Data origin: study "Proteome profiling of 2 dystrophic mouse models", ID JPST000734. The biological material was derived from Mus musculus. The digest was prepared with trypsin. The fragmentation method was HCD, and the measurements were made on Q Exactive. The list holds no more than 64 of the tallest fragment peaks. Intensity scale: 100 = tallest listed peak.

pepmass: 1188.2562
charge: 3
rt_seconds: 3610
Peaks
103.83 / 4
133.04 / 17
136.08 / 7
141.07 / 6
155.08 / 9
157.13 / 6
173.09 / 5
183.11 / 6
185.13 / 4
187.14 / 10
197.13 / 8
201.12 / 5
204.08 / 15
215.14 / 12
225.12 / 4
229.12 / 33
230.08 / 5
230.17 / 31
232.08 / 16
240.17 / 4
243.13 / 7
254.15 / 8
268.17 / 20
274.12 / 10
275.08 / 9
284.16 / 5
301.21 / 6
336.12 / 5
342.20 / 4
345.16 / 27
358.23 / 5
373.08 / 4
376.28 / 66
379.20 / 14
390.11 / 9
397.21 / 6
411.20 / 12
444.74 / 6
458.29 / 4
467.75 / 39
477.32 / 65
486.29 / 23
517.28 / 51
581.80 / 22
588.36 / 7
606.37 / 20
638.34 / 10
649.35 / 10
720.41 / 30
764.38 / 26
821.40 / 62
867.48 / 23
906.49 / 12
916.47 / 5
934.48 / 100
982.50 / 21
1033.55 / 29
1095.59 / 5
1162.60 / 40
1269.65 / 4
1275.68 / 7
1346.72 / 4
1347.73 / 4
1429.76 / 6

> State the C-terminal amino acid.
Lysine, i.e. K.

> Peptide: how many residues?
Length: 28 residues.

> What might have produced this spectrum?
(tmt)-AGQYDGLVELATIC(cam)ALC(cam)NDSSLDFNETK(tmt)
Probability: 99%

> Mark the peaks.
133.04: C(cam) immonium, 136.08: Y immonium, 155.08: int. AT-H2O, 157.13: int. LA-CO, 173.09: int. AT, 183.11: int. SL-H2O, 185.13: int. LA, 187.14: int. TI-CO, 197.13: int. TI-H2O, 201.12: int. SL, 204.08: int. C(cam)A-CO, 215.14: int. TI, 225.12: int. EL-H2O, 229.12: int. VE, 230.08: int. ND, 230.17: intact tag, 232.08: int. C(cam)A, 243.13: int. EL, 274.12: int. IC(cam), 275.08: int. C(cam)N, 301.21: b1, 336.12: int. YDG, 342.20: int. LVE, 345.16: int. IC(cam)A, 358.23: b2, 376.28: y1, 390.11: int. C(cam)ND, 458.29: a3, 477.32: y2, 486.29: b3, 588.36: y3-H2O, 606.37: y3, 649.35: b4, 720.41: y4, 764.38: b5, 821.40: b6, 867.48: y5, 906.49: a7, 916.47: b7-H2O, 934.48: b7, 982.50: y6, 1033.55: b8, 1095.59: y7, 1162.60: b9, 1269.65: y9, 1275.68: b10, 1346.72: b11, 1347.73: b11 iso1, 1429.76: b12-H2O

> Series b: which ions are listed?
b1, b2, b3, b4, b5, b6, b7, b8, b9, b10 and b11.

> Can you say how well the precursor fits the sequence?
The error is +2.7 ppm relative to the theoretical m/z of 1188.2530.